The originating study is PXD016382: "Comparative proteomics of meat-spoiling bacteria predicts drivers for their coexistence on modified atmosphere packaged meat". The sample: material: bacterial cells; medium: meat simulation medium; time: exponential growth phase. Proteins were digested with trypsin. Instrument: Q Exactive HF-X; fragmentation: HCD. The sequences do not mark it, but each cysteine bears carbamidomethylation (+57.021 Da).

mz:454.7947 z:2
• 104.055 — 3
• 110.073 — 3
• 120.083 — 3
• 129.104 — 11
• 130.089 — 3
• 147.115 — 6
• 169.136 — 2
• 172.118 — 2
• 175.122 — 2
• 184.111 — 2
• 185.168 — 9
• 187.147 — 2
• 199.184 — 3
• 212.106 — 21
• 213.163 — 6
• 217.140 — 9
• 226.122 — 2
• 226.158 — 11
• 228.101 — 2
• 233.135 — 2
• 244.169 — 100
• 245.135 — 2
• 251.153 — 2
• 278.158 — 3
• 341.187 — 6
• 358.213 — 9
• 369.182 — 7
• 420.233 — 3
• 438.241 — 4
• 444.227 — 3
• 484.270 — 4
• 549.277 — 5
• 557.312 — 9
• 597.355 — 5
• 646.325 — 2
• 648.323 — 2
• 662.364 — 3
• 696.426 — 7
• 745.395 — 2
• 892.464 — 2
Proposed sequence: LVVLATHR (prob. 90%)
Molecular formula: C41H73N13O10
Precursor error: +16.0 ppm
Order not shown by the fragments: L1-V2, A5-H7
What each peak is: 110.073 Imm-H | 175.122 y1 | 185.168 a2 | 213.163 b2 | 484.270 y4 | 597.355 y5 | 696.426 y6